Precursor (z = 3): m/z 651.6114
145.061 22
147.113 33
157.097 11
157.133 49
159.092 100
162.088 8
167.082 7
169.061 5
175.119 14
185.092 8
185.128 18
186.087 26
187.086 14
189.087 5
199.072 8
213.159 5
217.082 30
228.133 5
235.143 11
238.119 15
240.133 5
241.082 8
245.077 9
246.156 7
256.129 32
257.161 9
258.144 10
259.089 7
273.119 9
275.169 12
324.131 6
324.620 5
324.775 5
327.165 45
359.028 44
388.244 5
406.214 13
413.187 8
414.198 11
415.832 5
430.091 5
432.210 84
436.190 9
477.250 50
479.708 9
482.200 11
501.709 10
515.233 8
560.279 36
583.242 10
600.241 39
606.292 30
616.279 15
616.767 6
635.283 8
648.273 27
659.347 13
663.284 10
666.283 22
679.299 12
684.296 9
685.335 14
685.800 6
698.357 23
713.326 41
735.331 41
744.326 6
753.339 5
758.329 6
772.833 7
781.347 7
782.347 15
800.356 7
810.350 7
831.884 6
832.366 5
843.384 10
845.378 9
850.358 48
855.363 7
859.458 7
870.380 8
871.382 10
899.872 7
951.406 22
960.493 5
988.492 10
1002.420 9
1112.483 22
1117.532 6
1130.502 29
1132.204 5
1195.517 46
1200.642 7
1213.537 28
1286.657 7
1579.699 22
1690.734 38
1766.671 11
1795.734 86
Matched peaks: y1 +K (147.113), y2 +Q (275.169), y3 +M (406.214), y4 +A (477.250), y5 +E (606.292), y6 +E (735.331), y7 +D (850.358), y8 +T (951.406), y14++ (810.350), y15 +A (1690.734), b5 (600.241), b6 +I (713.326), b7 +S (800.356), b9 +SD (1002.420), b9++ (501.709), y2-H2O (257.161), y2-NH3 (258.144), y7-H2O (832.366), b7-H2O (782.347), a6 (685.335), internal-DAH (324.131)
Top hit: FDAHEISSDTDEEAMQK
Chance of being right: 0.99
Alternative assignments: n/a
Mods: none
Mass error: +0.9 ppm
Matched intensity: 26%
Bonds covered: 13 of 16
Species: Caenorhabditis elegans
Precursor neutral mass: 1951.812 Da
Stretches of unproven order: F1-D2, H4-E5, S8-D9

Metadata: Biological source: Caenorhabditis elegans. Conditions of this sample: material: whole worm lysate, RNA bait pulldown; time: gravid adult; medium: NGM plates with E. coli HB101. Digestion was done with trypsin. These spectra were measured on Q Exactive. Fragments with a clear isotope pattern were recalculated as singly charged ions.